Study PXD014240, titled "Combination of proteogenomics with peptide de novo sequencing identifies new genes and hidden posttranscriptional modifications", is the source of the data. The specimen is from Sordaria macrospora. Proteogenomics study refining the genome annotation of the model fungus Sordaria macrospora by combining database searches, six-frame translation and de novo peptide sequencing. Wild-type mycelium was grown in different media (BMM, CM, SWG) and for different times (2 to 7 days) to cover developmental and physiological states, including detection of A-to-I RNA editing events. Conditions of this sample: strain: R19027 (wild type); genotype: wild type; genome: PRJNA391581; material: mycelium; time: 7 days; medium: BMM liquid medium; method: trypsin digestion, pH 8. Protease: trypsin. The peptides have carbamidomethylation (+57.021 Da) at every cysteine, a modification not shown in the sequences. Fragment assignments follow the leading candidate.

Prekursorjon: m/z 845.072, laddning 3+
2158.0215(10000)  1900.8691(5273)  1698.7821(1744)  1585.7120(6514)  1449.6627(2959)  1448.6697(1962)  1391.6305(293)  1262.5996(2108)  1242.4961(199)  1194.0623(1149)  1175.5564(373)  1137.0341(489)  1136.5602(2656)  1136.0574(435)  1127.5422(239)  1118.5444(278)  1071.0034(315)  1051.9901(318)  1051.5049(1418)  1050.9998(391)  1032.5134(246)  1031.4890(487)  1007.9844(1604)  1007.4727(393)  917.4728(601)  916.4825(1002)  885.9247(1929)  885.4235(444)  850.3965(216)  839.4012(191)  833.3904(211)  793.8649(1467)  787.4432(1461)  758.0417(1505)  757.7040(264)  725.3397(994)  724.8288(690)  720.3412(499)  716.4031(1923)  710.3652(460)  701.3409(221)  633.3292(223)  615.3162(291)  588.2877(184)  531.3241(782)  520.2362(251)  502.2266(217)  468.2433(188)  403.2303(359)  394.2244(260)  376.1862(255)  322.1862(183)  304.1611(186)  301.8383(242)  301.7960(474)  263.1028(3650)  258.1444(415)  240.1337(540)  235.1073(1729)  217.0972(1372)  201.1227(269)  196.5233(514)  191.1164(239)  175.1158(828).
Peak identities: y1 +R at 175.1158 | y2 +E at 304.1611 | y3 +V at 403.2303 | y4 +K at 531.3241 | y6 +GQ at 716.4031 | y7 +A at 787.4432 | y7^2 at 394.2244 | y8 +E at 916.4825 | y10 +SD at 1118.5444 | y11 +G at 1175.5564 | y11^2 at 588.2877 | y12 +S at 1262.5996 | y13 +E at 1391.6305 | y14 +G at 1448.6697 | y14^2 at 724.8288 | y15 +H at 1585.7120 | y16 +L at 1698.7821 | y17^2 +A at 885.4235 | y18 +M at 1900.8691 | y19^2 +L at 1007.4727 | y20^2 +S at 1050.9998 | y21 +G at 2158.0215 | y22^2 +L at 1136.0574 | y22^3 at 757.7040 | b2 +FD at 263.1028 | b3 +L at 376.1862 | b5 +GS at 520.2362 | b6 +L at 633.3292 | y21-NH3^2 at 1071.0034 | y22-NH3^2 at 1127.5422 | b5-H2O at 502.2266 | b6-H2O at 615.3162 | a2 at 235.1073 | precursor-NH3^3 at 839.4012 | int(SL) at 201.1227 | int(LGS-H2O) at 240.1337 | int(LGS) at 258.1444 | int(ALH) at 322.1862 | y14+i at 1449.6627
Candidates:
  FDLGSLMALHGESGSDEAGQKVER 99%
Explained intensity: 72%; Bonds covered: 20 of 23; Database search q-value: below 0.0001; Source protein: Small ribosomal subunit protein eS1 (RPS1, A0A8S8ZXF1); Order taken from the database: F1-D2, S15-D16, G19-Q20